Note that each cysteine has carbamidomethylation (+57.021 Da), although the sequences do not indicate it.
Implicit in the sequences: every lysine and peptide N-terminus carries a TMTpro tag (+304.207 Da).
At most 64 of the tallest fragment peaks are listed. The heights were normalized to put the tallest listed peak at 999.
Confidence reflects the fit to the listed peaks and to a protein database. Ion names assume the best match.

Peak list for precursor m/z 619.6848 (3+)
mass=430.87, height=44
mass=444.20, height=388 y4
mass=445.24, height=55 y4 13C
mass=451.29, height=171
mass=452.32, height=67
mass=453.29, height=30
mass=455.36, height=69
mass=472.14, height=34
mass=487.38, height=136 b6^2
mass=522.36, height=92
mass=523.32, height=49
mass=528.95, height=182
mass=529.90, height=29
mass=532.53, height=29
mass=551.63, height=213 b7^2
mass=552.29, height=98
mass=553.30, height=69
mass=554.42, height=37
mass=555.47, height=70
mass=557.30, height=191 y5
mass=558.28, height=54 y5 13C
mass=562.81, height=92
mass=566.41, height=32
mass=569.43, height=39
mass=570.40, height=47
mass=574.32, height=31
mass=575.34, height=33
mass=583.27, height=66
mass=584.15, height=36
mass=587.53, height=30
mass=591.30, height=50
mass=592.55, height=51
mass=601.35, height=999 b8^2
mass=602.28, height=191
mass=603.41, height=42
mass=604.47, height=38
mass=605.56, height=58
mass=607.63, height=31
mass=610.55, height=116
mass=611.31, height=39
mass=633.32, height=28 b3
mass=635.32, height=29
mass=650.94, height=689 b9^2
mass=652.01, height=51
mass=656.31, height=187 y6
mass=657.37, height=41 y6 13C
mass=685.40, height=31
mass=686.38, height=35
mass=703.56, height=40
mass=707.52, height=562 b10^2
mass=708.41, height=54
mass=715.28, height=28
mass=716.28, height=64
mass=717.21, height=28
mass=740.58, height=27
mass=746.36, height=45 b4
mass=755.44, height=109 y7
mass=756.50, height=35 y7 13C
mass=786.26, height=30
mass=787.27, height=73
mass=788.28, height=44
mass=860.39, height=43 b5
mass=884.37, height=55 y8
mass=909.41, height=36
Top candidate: DNVLNLEVVLPDGR (0.90)
Theoretical neutral mass: 1856.0328 Da
Error: -0.1 ppm
Explained intensity: 59%
Bonds covered: 8 of 13
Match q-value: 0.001
Source protein: Probable D-lactate dehydrogenase, mitochondrial (LDHD, Q86WU2)
Observed mass: 1856.033 Da
Order not fixed by the main ion series: D1-V3, P11-R14

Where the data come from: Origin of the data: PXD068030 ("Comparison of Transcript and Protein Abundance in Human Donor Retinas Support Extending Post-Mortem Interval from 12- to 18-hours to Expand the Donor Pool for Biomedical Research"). The biological material was derived from Homo sapiens. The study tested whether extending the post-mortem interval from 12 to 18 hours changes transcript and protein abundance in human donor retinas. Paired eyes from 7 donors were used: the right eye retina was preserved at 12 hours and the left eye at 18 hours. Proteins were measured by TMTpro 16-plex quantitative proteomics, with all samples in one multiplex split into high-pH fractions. Recorded for this sample: material: retina (macular punch inferior to fovea); mixed in multiplex: post-mortem interval 12 h and 18 h, 7 donors; fraction: high pH fraction 25% acetonitrile. Proteolysis was carried out with trypsin. Peptides were fragmented with CID and the spectra were recorded on Orbitrap Eclipse. Fragment m/z values are accurate only to about 0.5.